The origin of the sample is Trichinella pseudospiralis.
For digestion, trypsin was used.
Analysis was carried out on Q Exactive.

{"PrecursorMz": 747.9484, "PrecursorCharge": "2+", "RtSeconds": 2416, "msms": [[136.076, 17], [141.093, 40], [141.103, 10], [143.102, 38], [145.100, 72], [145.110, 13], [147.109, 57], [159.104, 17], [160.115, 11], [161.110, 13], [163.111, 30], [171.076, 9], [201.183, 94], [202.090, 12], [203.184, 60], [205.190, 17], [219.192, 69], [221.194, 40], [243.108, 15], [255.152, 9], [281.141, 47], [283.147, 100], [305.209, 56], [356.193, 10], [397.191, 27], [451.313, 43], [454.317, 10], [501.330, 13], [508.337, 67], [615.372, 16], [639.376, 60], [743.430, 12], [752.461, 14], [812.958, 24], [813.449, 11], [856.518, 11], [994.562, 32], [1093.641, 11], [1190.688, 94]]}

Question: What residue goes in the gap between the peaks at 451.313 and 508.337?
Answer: gap=57.024; residue=glycine (G); residue mass=57.021

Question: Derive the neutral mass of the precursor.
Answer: Computed: 1493.882 Da. Method: (m/z − 1.00728) × 2.

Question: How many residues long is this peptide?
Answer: Residue count: 8.

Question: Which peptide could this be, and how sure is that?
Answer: [iTRAQ8plex]-PVNQLMGK[iTRAQ8plex] - confident

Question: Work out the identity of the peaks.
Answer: 305.209 is cleaved tag, 356.193 is internal NQL, 451.313 is y1, 501.330 is b2, 508.337 is y2, 615.372 is b3, 639.376 is y3, 743.430 is b4, 752.461 is y4, 856.518 is b5, 994.562 is y6

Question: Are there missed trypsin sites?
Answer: No.

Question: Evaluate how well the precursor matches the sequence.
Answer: From the calculated m/z, 747.9497, an error of -1.8 ppm follows.

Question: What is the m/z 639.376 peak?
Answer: The peak at m/z 639.376 is assigned to y3, which represents the last 3 residues (MGK), charge 1+.

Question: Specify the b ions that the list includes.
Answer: b2, b3, b4 and b5.